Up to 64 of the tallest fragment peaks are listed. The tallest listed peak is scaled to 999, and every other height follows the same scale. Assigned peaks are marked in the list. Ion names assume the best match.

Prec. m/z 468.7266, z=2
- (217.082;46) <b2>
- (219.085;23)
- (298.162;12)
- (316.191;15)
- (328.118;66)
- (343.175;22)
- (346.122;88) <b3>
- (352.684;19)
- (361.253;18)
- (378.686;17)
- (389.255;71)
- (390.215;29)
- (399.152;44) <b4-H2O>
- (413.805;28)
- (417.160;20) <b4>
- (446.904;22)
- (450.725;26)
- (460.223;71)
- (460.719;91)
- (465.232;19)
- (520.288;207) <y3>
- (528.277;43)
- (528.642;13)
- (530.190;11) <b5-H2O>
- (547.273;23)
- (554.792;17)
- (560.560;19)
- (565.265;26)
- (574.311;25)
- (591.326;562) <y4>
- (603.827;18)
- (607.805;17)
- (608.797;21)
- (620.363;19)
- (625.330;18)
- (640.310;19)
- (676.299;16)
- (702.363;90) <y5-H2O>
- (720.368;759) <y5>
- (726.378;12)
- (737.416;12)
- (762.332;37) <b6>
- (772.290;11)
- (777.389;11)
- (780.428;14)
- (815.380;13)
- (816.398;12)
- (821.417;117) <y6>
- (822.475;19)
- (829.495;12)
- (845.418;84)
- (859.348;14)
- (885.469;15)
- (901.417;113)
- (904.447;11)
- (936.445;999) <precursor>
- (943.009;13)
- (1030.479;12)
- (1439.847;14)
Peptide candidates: {"DTEAMK[+86.0368]R": "probable"}
PTMs: hydroxyisobutyrylation on K6; Precursor mass error: +0.4 ppm; Share of listed intensity explained: 71%; Backbone bonds with an ion: 5 of 6; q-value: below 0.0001; Organism: Mus musculus; Neutral mass: 935.439 Da; Stretches of unproven order: M5-K6

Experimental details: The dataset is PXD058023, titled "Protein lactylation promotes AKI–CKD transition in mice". Sample source (organism): Mus musculus. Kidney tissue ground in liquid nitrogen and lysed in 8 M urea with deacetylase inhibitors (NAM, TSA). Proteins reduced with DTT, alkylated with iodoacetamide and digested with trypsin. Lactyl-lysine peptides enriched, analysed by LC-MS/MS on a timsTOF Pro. The sample: material: kidney. Digested with trypsin. Acquired on timsTOF Pro. Peaks come from MaxQuant's processed lists, in which most multiply charged fragments are given as 1+.